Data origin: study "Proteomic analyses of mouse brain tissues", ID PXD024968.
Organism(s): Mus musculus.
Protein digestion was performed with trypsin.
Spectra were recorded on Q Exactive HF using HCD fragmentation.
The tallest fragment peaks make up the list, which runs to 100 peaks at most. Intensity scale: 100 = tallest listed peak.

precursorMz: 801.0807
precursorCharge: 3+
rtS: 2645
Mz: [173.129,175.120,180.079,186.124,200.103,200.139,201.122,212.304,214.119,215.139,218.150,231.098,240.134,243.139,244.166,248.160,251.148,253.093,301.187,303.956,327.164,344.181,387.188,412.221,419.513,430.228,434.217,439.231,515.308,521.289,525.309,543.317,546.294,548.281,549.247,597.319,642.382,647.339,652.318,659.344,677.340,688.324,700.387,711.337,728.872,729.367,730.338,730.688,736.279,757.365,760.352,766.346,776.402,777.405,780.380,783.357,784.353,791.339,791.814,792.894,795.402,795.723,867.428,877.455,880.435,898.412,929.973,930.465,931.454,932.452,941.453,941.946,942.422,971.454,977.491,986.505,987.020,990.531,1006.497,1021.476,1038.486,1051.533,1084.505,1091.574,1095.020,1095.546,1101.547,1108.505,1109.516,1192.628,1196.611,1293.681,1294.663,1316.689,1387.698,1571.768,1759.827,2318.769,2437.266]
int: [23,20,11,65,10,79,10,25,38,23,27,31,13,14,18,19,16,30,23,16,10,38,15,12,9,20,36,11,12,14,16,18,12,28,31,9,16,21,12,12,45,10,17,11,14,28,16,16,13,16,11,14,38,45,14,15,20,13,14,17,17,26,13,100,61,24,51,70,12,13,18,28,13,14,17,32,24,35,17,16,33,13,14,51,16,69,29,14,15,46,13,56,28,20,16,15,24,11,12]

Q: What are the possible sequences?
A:
1. AKTEIVSTDYTTTLTVKDC[Carbamidomethyl]VR, probability 0.99

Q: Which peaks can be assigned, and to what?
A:
175.120 → y1 +R
434.217 → y3 +C[Carbamidomethyl]V
549.247 → y4 +D
677.340 → y5 +K
776.402 → y6 +V
877.455 → y7 +T
439.231 → y7²⁺
990.531 → y8 +L
1091.574 → y9 +T
546.294 → y9²⁺
1192.628 → y10 +T
1293.681 → y11 +T
647.339 → y11²⁺
728.872 → y12²⁺ +Y
1571.768 → y13 +D
1759.827 → y15 +ST
880.435 → y15²⁺
929.973 → y16²⁺ +V
986.505 → y17²⁺ +I
1101.547 → y19²⁺ +TE
777.405 → y20³⁺ +K
200.139 → b2 +AK
301.187 → b3 +T
430.228 → b4 +E
543.317 → b5 +I
642.382 → b6 +V
977.491 → y17-H2O²⁺
412.221 → b4-H2O
525.309 → b5-H2O
795.402 → precursor-NH3³⁺
173.129 → int(TV-CO)
201.122 → int(TV)
215.139 → int(TL)
231.098 → int(TE)
344.181 → int(TEI)
Probably mixed in: NVLGHMQQGGSPTPFDRNFATK, 3+, precursor 801.40. Ions: b2 214.119, y2 248.160, b6 652.318, b7 780.380, b11 1109.516, y10 1196.611